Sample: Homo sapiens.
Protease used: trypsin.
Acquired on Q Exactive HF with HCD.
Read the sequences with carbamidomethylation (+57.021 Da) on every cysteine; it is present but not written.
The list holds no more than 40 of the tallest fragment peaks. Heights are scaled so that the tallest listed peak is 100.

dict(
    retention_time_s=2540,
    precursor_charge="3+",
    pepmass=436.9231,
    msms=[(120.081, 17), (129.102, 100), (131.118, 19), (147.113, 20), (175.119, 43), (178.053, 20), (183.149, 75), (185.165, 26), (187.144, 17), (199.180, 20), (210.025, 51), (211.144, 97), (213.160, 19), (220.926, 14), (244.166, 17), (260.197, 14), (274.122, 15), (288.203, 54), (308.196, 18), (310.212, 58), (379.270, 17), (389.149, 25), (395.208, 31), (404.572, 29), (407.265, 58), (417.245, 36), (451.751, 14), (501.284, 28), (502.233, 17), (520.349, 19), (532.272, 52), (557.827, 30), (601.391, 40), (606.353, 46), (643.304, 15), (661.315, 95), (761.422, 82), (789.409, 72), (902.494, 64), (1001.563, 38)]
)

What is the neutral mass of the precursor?
Applying (m/z − 1.00728) × 3 yields 1307.747 Da.

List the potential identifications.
{"PPLVIKEDELR": 0.99}

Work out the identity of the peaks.
* 175.119 = y1
* 288.203 = y2
* 417.245 = y3
* 532.272 = y4
* 661.315 = y5
* 789.409 = y6
* 395.208 = y6 2+
* 902.494 = y7
* 451.751 = y7 2+
* 1001.563 = y8
* 501.284 = y8 2+
* 557.827 = y9 2+
* 606.353 = y10 2+
* 404.572 = y10 3+
* 308.196 = b3
* 407.265 = b4
* 520.349 = b5
* 643.304 = y5-H2O
* 379.270 = a4
* 183.149 = internal PL-CO
* 185.165 = internal LV-CO
* 211.144 = internal PL
* 213.160 = internal LV
* 310.212 = internal PLV